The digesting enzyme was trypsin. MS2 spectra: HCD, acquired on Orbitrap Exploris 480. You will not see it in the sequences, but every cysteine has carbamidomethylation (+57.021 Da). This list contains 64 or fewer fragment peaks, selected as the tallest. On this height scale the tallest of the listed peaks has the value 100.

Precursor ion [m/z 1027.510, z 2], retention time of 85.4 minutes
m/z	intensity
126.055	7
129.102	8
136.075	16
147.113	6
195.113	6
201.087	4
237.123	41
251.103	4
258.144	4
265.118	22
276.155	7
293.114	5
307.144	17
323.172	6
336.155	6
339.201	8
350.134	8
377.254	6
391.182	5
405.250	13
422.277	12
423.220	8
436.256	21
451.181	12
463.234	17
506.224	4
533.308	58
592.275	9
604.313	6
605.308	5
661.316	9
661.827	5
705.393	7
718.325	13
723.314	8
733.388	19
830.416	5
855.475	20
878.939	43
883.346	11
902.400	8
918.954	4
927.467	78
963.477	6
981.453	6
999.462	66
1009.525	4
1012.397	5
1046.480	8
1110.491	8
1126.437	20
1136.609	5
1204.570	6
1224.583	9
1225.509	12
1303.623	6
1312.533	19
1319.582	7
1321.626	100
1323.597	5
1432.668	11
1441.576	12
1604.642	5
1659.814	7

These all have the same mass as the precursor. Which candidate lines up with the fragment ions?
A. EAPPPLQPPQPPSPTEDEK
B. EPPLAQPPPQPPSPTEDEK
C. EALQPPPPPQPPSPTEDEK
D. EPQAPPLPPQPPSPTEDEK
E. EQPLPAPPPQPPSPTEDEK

Option A: EAPPPLQPPQPPSPTEDEK.

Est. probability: 0.99
Ions assigned: y1-H2O = 129.102, y1 = 147.113, int. PP = 195.113, b2 = 201.087, y2-H2O = 258.144, y2 = 276.155, int. QPP = 323.172, int. PLQ = 339.201, y3 = 391.182, int. PPPL = 405.250, int. PPLQ = 436.256, int. PPPLQ = 533.308, y12²⁺ = 661.316, a7 = 705.393, y6 = 718.325, b7 = 733.388, y15²⁺ = 830.416, y16²⁺ = 878.939, y17-NH3²⁺ = 918.954, y17²⁺ = 927.467, y9-H2O = 981.453, y9 = 999.462, y10-NH3 = 1110.491, y11 = 1224.583, y12-H2O = 1303.623, y12 = 1321.626, y13-NH3 = 1432.668, y15 = 1659.814
Probably mixed in: TYADYESVNECMEGVCK (2+), giving b2 = 265.118, y2 = 307.144, b3 = 336.155, b4 = 451.181, y4 = 463.234, y5 = 592.275, y6 = 723.314, y7 = 883.346, y9 = 1126.437, y11 = 1312.533, y12 = 1441.576, y13 = 1604.642